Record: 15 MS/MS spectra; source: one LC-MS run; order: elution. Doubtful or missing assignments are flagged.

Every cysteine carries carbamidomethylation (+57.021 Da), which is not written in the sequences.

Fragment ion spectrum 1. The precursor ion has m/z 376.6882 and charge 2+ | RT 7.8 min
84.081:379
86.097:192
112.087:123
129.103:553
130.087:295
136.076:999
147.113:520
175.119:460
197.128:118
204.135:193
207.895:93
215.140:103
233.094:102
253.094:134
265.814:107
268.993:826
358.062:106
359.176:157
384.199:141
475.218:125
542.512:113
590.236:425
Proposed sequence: unknown

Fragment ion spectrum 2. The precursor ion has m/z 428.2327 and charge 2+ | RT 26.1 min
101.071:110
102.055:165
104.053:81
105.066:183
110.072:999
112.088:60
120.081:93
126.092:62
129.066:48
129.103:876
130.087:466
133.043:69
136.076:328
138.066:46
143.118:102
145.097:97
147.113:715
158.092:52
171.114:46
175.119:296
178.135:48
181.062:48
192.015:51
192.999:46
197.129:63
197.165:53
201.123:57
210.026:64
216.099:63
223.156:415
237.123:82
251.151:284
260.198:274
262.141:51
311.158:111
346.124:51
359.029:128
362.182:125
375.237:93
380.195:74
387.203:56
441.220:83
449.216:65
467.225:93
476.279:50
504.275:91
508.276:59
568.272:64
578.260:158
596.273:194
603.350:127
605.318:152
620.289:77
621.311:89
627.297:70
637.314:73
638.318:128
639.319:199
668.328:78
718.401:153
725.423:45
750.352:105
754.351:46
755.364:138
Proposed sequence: HIESELK [95%]
Matched intensity: 57%
Source protein: Proteasomal ATPase-associated factor 1 (A0A8R2ANJ9)
Location: 76-82
Order not shown by the fragments: none
Fragment matches:
* 102.055 = immonium E
* 110.072 = immonium H
* 129.103 = y1-H2O
* 130.087 = y1-NH3
* 147.113 = y1
* 223.156 = a2
* 251.151 = b2
* 260.198 = y2
* 346.124 = internal ESE
* 362.182 = b3-H2O
* 380.195 = b3
* 449.216 = b4-H2O
* 467.225 = b4
* 476.279 = y4
* 568.272 = a5
* 578.260 = b5-H2O
* 596.273 = b5
* 605.318 = y5
* 718.401 = y6

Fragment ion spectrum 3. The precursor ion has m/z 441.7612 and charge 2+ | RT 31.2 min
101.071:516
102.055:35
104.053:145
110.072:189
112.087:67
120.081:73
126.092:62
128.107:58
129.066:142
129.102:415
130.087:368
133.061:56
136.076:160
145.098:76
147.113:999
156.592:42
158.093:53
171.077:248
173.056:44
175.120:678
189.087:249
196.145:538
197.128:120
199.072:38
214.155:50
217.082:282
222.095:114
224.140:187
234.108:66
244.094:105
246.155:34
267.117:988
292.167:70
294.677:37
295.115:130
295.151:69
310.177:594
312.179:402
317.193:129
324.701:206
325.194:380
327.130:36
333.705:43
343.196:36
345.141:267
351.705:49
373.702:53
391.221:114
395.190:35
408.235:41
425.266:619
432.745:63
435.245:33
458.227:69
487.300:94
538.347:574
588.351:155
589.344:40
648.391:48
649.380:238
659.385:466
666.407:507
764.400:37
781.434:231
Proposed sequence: AGPVAAVAAR [60%] / other [40%]
Fragment matches:
* 101.071 = a2
* 112.087 = immonium R-NH3
* 129.066 = b2
* 158.093 = y1-NH3
* 175.120 = y1
* 246.155 = y2
* 317.193 = y3
* 487.300 = y5
Likely co-fragmented peptide: TDQLLHR [z=2] - b2 217.082, y2 312.179, b3 345.141, y3 425.266, b4 458.227, y4 538.347, y5 666.407, y6 781.434

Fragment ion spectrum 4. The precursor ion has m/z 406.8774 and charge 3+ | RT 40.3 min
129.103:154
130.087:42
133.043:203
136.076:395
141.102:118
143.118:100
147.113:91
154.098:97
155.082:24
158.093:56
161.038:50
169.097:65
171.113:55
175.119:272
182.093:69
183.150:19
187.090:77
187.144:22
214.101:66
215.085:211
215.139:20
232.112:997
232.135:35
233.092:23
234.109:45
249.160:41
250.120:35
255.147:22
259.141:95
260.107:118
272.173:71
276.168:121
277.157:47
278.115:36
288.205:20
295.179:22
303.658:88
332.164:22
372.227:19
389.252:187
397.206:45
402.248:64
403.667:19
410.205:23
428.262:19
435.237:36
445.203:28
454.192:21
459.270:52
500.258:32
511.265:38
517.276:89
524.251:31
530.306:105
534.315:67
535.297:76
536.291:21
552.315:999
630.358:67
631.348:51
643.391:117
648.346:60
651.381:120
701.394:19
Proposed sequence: no confident match

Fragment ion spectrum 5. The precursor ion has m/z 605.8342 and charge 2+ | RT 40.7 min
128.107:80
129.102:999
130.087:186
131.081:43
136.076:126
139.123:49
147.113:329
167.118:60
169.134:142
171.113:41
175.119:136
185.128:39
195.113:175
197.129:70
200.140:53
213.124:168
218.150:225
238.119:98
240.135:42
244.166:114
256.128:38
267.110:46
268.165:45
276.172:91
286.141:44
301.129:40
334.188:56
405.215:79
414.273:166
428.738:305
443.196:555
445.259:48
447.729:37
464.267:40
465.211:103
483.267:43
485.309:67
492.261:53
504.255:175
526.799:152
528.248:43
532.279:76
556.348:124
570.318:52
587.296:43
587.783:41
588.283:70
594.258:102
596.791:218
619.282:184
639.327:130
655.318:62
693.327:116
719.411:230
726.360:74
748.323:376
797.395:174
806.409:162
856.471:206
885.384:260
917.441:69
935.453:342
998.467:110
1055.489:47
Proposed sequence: unknown

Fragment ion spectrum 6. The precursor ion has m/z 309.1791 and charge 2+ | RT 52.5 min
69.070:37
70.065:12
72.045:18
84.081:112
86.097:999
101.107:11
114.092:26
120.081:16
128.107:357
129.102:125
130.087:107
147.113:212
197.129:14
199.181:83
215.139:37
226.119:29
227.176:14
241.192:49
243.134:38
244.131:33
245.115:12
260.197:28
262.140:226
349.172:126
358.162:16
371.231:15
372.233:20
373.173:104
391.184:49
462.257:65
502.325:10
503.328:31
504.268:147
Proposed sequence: none found

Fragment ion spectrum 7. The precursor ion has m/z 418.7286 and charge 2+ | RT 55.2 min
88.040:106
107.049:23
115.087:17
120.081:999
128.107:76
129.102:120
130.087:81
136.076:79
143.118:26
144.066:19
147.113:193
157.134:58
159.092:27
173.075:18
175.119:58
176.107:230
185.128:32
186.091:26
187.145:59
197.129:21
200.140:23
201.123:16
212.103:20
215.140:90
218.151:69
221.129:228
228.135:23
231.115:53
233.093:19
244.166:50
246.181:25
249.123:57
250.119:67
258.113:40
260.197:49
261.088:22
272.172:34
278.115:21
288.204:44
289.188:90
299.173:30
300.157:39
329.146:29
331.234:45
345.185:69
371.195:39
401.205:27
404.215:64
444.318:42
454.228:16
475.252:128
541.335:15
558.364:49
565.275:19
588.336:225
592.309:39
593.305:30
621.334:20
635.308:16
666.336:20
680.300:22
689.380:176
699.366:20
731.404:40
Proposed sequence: FTLADAAK [99%]
Matched intensity: 67%
Order not shown by the fragments: none
Fragment matches:
* 88.040 = immonium D
* 120.081 = immonium F
* 129.102 = y1-H2O
* 130.087 = y1-NH3
* 147.113 = y1
* 157.134 = internal LA-CO
* 185.128 = internal LA
* 187.145 = internal TL-CO
* 197.129 = internal TL-H2O
* 200.140 = y2-H2O
* 201.123 = y2-NH3
* 215.140 = internal TL
* 218.151 = y2
* 221.129 = a2
* 231.115 = b2-H2O
* 249.123 = b2
* 289.188 = y3
* 300.157 = internal LAD
* 329.146 = internal ADAA
* 371.195 = internal LADA
* 401.205 = internal TLAD
* 404.215 = y4
* 475.252 = y5
* 588.336 = y6
* 689.380 = y7

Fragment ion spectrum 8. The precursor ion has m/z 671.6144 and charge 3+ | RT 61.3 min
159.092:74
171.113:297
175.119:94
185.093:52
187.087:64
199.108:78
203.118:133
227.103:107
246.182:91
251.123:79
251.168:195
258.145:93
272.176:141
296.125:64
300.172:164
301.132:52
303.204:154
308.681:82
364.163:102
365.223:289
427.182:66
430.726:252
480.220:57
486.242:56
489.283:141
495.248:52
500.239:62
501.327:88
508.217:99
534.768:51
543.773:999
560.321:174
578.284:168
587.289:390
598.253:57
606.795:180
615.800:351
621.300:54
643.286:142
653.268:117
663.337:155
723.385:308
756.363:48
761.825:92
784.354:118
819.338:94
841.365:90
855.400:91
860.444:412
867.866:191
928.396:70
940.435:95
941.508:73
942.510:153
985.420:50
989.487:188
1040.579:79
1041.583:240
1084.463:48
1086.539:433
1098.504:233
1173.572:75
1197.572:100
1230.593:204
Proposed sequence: FMPDLDCDRDTNPTCR [75%] / other [25%]
Fragment matches:
* 175.119 = y1
* 251.123 = a2
* 761.825 = y12++
* 819.338 = y13++
* 867.866 = y14++

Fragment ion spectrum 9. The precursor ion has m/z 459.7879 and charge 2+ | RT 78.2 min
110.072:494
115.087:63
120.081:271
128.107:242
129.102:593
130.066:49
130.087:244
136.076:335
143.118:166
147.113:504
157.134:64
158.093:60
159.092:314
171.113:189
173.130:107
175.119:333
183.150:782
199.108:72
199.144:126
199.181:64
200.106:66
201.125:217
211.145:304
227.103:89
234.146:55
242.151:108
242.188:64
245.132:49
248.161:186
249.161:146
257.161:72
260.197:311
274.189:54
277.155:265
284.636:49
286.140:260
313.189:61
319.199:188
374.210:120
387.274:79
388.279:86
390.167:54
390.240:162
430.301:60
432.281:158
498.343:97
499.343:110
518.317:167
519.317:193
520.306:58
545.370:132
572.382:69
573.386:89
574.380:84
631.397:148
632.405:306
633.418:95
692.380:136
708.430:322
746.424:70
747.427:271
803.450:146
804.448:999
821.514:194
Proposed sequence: PLYLLATK [90%]
Matched intensity: 35%
Order not shown by the fragments: none
Fragment matches:
* 129.102 = y1-H2O
* 130.087 = y1-NH3
* 136.076 = immonium Y
* 147.113 = y1
* 183.150 = a2
* 211.145 = b2
* 248.161 = y2
* 319.199 = y3
* 374.210 = b3
* 390.240 = internal LYL
* 432.281 = y4
* 545.370 = y5
* 708.430 = y6
* 821.514 = y7

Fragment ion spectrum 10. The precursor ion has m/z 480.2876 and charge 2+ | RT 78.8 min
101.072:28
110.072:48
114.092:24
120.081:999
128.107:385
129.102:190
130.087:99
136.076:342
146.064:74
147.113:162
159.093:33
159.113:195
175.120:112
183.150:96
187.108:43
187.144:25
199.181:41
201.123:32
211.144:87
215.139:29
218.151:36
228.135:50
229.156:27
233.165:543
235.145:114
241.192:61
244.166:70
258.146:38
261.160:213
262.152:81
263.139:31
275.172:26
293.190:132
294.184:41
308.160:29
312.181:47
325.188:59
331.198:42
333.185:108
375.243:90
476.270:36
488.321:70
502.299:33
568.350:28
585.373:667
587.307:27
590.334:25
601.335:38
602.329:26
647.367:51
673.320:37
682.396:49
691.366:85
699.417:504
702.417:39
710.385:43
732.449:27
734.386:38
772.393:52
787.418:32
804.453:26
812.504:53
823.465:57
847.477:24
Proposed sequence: FLNPIISR [95%]
Matched intensity: 54%
Source protein: protein kinase C (101742908, A0A8R2AR43)
Location: 494-501
Order not shown by the fragments: none
Fragment matches:
* 120.081 = immonium F
* 175.120 = y1
* 183.150 = internal PI-CO
* 201.123 = internal IS
* 211.144 = internal PI
* 228.135 = internal LN
* 233.165 = a2
* 261.160 = b2
* 262.152 = y2
* 293.190 = y5++
* 325.188 = internal LNP
* 488.321 = y4
* 568.350 = y5-NH3
* 585.373 = y5
* 682.396 = y6-NH3
* 699.417 = y6
* 812.504 = y7

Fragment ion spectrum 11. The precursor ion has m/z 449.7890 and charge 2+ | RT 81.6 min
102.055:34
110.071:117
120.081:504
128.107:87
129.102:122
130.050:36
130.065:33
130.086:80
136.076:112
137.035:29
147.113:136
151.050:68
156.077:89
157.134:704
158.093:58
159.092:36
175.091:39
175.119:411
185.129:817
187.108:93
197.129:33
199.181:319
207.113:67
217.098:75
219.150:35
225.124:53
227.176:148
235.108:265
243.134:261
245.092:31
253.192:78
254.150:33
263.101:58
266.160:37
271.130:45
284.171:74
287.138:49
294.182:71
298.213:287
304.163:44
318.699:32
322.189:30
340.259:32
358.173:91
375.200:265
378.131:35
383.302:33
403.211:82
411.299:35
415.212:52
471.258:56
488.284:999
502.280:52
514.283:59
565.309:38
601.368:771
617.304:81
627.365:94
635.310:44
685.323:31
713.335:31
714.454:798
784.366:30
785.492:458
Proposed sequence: LALILAER [98%]
Matched intensity: 65%
Order not shown by the fragments: none
Fragment matches:
* 102.055 = immonium E
* 157.134 = a2
* 158.093 = y1-NH3
* 175.119 = y1
* 185.129 = b2
* 199.181 = internal LI-CO
* 227.176 = internal LI
* 287.138 = y2-NH3
* 298.213 = b3
* 304.163 = y2
* 340.259 = internal LIL
* 358.173 = y3-NH3
* 375.200 = y3
* 383.302 = a4
* 411.299 = b4
* 471.258 = y4-NH3
* 488.284 = y4
* 601.368 = y5
* 714.454 = y6
* 785.492 = y7

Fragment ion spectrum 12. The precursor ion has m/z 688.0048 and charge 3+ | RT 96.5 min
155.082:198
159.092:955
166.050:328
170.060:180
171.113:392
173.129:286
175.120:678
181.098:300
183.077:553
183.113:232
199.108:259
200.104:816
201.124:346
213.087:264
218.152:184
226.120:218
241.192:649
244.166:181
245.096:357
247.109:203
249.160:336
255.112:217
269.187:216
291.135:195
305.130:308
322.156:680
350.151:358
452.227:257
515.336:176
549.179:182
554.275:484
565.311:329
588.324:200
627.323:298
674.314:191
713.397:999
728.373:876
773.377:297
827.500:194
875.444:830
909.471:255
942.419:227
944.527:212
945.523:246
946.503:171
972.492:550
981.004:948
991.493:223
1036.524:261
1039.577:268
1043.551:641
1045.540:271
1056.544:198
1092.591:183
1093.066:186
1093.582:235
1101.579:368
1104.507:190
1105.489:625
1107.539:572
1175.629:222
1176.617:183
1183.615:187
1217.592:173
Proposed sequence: no peptide assigned

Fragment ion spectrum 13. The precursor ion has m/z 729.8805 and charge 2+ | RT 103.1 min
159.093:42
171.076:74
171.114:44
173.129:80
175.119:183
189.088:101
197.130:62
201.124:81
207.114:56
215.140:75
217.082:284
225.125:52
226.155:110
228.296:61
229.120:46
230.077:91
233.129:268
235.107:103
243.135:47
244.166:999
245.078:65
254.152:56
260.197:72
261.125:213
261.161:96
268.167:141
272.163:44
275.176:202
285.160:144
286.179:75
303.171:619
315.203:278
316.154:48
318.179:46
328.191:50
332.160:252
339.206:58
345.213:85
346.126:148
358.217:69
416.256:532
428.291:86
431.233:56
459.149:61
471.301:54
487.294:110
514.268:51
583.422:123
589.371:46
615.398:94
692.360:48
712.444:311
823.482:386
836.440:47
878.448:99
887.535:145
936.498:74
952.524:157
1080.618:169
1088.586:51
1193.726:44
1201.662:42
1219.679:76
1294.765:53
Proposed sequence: NDDNIPFLLVGNK [45%] / other [55%]
Fragment matches:
* 230.077 = b2
* 261.161 = y2
* 318.179 = y3
* 459.149 = b4
* 887.535 = y8
Likely co-fragmented peptide: TDELGVPYAVTVDFDTIKEPHTVTLR [z=4] - y1 175.119, b2 217.082, b3 346.126, y5 589.371, y7 823.482, y8 952.524, y9 1080.618

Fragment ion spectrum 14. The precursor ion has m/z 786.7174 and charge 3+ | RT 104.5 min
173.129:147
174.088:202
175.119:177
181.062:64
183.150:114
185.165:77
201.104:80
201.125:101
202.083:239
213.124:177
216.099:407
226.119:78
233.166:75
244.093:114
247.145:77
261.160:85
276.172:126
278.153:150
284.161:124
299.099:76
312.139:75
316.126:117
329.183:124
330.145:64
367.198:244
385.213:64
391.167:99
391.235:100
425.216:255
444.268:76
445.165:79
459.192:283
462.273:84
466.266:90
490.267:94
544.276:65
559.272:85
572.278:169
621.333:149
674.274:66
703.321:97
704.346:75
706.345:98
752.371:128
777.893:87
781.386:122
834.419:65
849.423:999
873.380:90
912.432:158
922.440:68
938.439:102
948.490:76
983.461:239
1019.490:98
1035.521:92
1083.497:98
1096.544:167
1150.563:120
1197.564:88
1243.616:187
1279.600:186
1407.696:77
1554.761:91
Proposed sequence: NSNEFVIFKEDSVPMTEIMK [99%]
Matched intensity: 47%
Order not shown by the fragments: N1-S2, F5-V6, T16-E17, M19-K20
Fragment matches:
* 174.088 = a2
* 202.083 = b2
* 278.153 = y2
* 284.161 = internal SVP
* 299.099 = b3-NH3
* 316.126 = b3
* 391.235 = y3
* 425.216 = y7++
* 445.165 = b4
* 459.192 = internal PMTE
* 572.278 = internal PMTEI
* 621.333 = y5
* 674.274 = b6-NH3
* 703.321 = internal PMTEIM
* 704.346 = y12++
* 752.371 = y6
* 777.893 = y13++
* 834.419 = y14++
* 849.423 = y7
* 948.490 = y8
* 1035.521 = y9
* 1150.563 = y10
* 1279.600 = y11
* 1407.696 = y12
* 1554.761 = y13

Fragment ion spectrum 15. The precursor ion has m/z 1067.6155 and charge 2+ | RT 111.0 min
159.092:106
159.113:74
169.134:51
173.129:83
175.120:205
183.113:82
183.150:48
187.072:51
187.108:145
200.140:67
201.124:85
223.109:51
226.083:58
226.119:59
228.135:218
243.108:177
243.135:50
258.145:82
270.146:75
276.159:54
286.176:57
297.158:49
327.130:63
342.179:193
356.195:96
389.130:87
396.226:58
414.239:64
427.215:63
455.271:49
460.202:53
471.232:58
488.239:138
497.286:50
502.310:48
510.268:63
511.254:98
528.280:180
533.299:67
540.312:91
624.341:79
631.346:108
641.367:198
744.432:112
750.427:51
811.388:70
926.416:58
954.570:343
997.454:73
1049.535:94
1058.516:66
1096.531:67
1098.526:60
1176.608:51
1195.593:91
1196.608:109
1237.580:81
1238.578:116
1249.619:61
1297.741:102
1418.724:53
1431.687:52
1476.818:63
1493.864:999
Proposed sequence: SVVQNIPVTELPIIEQNLK [98%]
Matched intensity: 58%
Order not shown by the fragments: S1-V2, P7-V8, T9-L11, P12-I13, Q16-K19
Fragment matches:
* 159.113 = a2
* 173.129 = internal VT-CO
* 183.113 = internal VT-H2O
* 187.108 = b2
* 200.140 = internal VQ-CO
* 201.124 = internal VT
* 228.135 = internal VQ
* 243.108 = internal QN
* 243.135 = internal EL
* 286.176 = b3
* 342.179 = internal VQN
* 356.195 = internal QNI
* 396.226 = b4-H2O
* 414.239 = b4
* 502.310 = y4
* 510.268 = b5-H2O
* 511.254 = b5-NH3
* 528.280 = b5
* 624.341 = b6-NH3
* 631.346 = y5
* 641.367 = b6
* 744.432 = y6
* 954.570 = y8
* 1297.741 = y11
* 1476.818 = y13-NH3
* 1493.864 = y13

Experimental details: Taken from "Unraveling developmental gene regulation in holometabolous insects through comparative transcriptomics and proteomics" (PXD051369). Origin (species): Bombyx mori. Proteolytic enzyme: trypsin. MS/MS on Orbitrap Exploris 480, fragmentation by HCD.